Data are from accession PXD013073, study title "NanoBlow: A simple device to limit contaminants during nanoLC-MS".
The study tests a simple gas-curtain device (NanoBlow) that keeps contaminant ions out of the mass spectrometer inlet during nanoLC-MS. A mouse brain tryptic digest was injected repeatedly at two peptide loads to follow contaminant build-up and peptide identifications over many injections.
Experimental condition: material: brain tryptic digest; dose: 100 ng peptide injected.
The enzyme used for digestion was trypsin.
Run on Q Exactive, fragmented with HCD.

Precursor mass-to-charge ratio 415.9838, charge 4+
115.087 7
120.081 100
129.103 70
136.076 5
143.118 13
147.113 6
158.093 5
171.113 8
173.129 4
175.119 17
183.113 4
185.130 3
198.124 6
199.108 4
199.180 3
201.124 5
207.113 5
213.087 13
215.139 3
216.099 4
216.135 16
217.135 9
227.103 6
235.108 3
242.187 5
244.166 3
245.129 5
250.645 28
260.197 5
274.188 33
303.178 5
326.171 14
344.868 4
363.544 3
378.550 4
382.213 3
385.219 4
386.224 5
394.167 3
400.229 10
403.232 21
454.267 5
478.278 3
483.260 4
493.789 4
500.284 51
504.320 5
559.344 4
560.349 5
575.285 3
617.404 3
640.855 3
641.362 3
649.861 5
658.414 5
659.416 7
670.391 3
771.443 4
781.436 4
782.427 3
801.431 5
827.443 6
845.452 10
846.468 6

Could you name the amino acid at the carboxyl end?
That is arginine (R).

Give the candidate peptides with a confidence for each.
FSKPDLKPFTPEVR
Match probability: 0.99

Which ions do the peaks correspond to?
- 120.081: immonium F
- 500.284: y4
- 274.188: y2
- 250.645: y4 2+
- 403.232: y3
- 175.119: y1
- 216.135: internal SK
- 326.171: internal PDL
- 213.087: internal PD
- 845.452: y7
- 217.135: internal PF-CO
- 171.113: internal TP-CO
- 227.103: internal PE
- 827.443: y7-H2O
- 198.124: internal SK-H2O
- 207.113: a2
- 245.129: internal PF
- 158.093: y1-NH3
- 649.861: y11 2+
- 454.267: internal KPDL
- 242.187: internal LK
- 385.219: y3-H2O
- 199.108: internal TP
- 483.260: y4-NH3
- 641.362: y11-H2O 2+ 13C
- 640.855: y11-H2O 2+
- 575.285: b5
- 235.108: b2

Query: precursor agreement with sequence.
Theoretical m/z 415.9819; mass error +4.6 ppm.

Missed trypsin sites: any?
No missed sites.

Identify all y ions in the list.
y1, y2, y3, y4, y7 and y11.